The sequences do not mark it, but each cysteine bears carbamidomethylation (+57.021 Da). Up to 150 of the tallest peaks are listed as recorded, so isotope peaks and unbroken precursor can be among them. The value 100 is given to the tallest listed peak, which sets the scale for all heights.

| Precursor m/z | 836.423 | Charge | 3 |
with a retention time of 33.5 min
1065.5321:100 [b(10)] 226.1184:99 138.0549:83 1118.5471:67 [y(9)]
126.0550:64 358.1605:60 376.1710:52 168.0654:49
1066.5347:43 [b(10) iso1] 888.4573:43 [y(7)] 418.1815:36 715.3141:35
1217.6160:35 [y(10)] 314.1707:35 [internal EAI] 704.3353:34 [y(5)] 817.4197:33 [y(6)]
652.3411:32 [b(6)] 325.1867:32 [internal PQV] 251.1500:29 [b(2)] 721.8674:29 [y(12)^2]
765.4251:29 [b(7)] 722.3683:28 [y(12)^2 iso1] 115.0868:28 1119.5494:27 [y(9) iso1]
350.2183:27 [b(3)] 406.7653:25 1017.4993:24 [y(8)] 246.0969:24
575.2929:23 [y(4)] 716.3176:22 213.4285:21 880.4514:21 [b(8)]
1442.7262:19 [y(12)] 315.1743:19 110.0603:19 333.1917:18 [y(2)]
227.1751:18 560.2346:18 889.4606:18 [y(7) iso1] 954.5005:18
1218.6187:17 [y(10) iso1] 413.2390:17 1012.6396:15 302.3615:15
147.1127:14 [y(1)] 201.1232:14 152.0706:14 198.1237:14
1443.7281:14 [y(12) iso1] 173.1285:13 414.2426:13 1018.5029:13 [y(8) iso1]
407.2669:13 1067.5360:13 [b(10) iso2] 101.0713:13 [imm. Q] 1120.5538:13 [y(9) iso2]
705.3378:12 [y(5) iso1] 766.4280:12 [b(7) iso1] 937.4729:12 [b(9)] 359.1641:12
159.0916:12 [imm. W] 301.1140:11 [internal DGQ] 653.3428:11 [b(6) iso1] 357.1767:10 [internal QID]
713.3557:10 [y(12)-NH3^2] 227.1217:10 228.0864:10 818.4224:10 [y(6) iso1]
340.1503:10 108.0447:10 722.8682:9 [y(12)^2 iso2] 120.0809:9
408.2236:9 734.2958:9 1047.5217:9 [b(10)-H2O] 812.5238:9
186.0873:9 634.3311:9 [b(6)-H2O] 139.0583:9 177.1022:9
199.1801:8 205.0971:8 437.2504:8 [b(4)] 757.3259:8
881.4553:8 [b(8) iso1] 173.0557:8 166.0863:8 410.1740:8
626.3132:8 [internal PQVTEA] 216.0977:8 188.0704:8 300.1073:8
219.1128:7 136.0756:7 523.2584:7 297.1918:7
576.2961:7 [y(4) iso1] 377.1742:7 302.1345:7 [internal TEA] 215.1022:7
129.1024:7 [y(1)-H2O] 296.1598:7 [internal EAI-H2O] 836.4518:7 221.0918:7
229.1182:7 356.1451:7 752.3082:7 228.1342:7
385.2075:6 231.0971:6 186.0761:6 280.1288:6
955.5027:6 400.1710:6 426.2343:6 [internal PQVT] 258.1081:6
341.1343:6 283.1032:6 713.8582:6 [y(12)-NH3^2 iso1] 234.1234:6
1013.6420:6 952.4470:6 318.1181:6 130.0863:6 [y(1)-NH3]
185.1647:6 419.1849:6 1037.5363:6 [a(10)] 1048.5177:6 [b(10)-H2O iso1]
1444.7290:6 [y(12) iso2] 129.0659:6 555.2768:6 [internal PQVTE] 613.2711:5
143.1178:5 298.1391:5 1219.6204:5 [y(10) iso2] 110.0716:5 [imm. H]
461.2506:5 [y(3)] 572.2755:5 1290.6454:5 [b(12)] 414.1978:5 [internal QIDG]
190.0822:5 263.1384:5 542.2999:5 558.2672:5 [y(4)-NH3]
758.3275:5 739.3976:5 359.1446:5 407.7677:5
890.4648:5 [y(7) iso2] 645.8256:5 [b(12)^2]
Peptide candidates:
1. LHVSSQIDGQPQVTEAIENQWK (0.99)
Theoretical neutral mass: 2506.2452 Da | Share of listed intensity explained: 47% | Bonds covered: 18 of 21 | Neutral mass: 2506.247 Da

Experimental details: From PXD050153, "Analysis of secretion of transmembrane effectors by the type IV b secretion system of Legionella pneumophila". Species of origin: Legionella pneumophila. Digest: trypsin. Spectra were recorded on Q Exactive using HCD fragmentation.